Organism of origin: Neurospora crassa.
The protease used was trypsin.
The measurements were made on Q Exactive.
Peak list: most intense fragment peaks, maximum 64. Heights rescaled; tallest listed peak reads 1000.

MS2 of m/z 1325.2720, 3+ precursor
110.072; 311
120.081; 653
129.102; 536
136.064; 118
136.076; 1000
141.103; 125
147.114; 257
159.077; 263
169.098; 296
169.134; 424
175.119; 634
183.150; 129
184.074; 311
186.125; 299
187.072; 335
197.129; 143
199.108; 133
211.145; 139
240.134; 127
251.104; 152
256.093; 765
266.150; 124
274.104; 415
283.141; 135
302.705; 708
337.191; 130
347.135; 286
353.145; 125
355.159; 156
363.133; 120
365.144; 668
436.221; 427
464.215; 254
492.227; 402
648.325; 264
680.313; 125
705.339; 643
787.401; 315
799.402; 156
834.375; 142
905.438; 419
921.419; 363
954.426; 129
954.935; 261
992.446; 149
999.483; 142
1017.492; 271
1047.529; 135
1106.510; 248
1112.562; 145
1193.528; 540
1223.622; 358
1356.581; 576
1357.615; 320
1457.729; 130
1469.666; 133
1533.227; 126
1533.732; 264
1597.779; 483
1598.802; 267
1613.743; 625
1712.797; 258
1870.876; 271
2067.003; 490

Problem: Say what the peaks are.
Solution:
175.119 → y1+ +R
492.227 → y4+ +GME
648.325 → y6+ +GV
705.339 → y7+ +G
834.375 → y8+ +E
921.419 → y9+ +S
992.446 → y10+ +A
1106.510 → y11+ +N
1193.528 → y12+ +S
1356.581 → y13+ +Y
1469.666 → y14+ +L
1613.743 → y16+ +GS
1712.797 → y17+ +V
1870.876 → y19+ +SA
2067.003 → y21+ +PV
251.104 → b2+ +YS
365.144 → b3+ +N
464.215 → b4+ +V
1223.622 → b11+
1457.729 → b13+ +PH
954.426 → b17++
1533.227 → y31-H3PO4++
347.135 → b3-H2O+
680.313 → b6-H2O+
1597.779 → b15-H3PO4+
799.402 → b15-H3PO4++
905.438 → b17-H3PO4++
436.221 → a4+
159.077 → int. SA
169.134 → int. PV-CO
187.072 → int. EG
197.129 → int. PV
256.093 → int. SEG-H2O
274.104 → int. SEG
110.072 → immonium H
120.081 → immonium F
136.076 → immonium Y
954.935 → b17++ M+1
1533.732 → y31-H3PO4++ M+1

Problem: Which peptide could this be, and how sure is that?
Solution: YSNVSFIGAQRPHGT[+79.9663]PDPVSAVGSLYSNASEGGVGMER
How sure: high

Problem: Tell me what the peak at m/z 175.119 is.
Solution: The identity of the m/z 175.119 peak is y1+: the last residue (R), charge 1+.

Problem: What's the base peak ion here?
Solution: m/z 136.076 corresponds to immonium Y, i.e. the immonium ion of tyrosine.

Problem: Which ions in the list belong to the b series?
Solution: b2, b3, b4, b11, b13 and b17.

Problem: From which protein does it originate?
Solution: MAP kinase kinase (mek-1, Q7RYZ6), residues 144 to 181.